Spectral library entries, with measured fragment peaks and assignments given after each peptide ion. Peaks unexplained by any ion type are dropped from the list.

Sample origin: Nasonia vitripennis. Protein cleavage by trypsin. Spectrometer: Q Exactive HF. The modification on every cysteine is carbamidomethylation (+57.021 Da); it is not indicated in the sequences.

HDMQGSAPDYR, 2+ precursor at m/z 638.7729
[
    101.071 <18> (Imm-Q)
    110.071 <75> (Imm-H)
    136.075 <11> (Imm-Y)
    175.119 <32> (y1)
    253.092 <62> (b2)
    338.182 <100> (y2)
    366.118 <15> (b3-H2O)
    384.130 <9> (b3)
    512.184 <12> (b4)
    550.258 <7> (y4)
    621.296 <14> (y5)
    765.358 <28> (y7)
    876.369 <11> (y8-NH3)
    893.394 <14> (y8)
    939.358 <19> (b9)
    1024.447 <38> (y9)
    1139.473 <19> (y10)
]
Estimated confidence: almost certain, 99%

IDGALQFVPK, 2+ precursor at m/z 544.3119
[
    84.045 <3> (Imm-Q-NH3)
    84.081 <8> (Imm-K-NH3)
    86.097 <100> (Imm-L/I)
    101.071 <3> (Imm-Q)
    120.081 <9> (Imm-F)
    129.102 <15> (y1-H2O)
    130.086 <4> (y1-NH3)
    147.113 <11> (y1)
    201.123 <21> (a2)
    226.154 <5> (y2-H2O)
    229.118 <19> (b2)
    242.149 <6> (internal LQ)
    244.093 <7> (internal DGA)
    244.165 <37> (y2)
    286.140 <8> (b3)
    329.181 <4> (a4)
    339.166 <3> (b4-H2O)
    343.235 <5> (y3)
    357.174 <6> (b4)
    375.201 <5> (internal QFV)
    389.218 <7> (internal LQF)
    488.284 <3> (internal LQFV)
    490.300 <4> (y4)
    618.361 <6> (y5)
    731.436 <7> (y6)
    802.479 <1> (y7)
    859.506 <17> (y8)
    974.530 <14> (y9)
]
Estimated confidence: almost certain, 99%

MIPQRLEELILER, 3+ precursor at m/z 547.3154
[
    175.119 <13> (y1)
    217.136 <44> (a2)
    245.131 <9> (b2)
    417.245 <8> (y3)
    465.935 <10> (y11+++)
    530.333 <6> (y4)
    643.413 <4> (y5)
    649.873 <7> (y10++)
    689.886 <5> (y11-NH3++)
    698.400 <100> (y11++)
    753.384 <7> (internal PQRLEE)
    754.943 <3> (y12++)
]
Estimated confidence: highly likely, 90%

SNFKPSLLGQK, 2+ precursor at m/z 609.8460
[
    86.097 <16> (Imm-L/I)
    101.071 <4> (Imm-Q)
    120.081 <14> (Imm-F)
    129.102 <77> (y1-H2O)
    130.086 <8> (y1-NH3)
    147.112 <18> (y1)
    173.129 <3> (internal SL-CO)
    174.087 <3> (a2)
    185.055 <6> (b2-NH3)
    201.124 <3> (internal SL)
    202.082 <63> (b2)
    257.162 <3> (y2-H2O)
    258.145 <4> (y2-NH3)
    275.171 <3> (y2)
    276.170 <25> (internal FK)
    298.177 <3> (internal PSL)
    331.139 <1> (b3-H2O)
    332.125 <3> (b3-NH3)
    332.192 <14> (y3)
    349.149 <13> (b3)
    411.260 <4> (internal PSLL)
    435.773 <4> (y8++)
    445.276 <8> (y4)
    460.222 <4> (b4-NH3)
    509.310 <3> (y9++)
    558.361 <4> (y5)
    566.331 <4> (y10++)
    596.340 <4> (internal PSLLGQ)
    601.334 <6> (prec-NH3++)
    645.395 <4> (y6)
    724.436 <5> (y7-H2O)
    725.425 <6> (y7-NH3)
    742.444 <100> (y7)
    774.421 <4> (b7)
    870.541 <16> (y8)
    887.504 <3> (b8)
    944.525 <3> (b9)
    1017.608 <8> (y9)
]
Estimated confidence: almost certain, 99%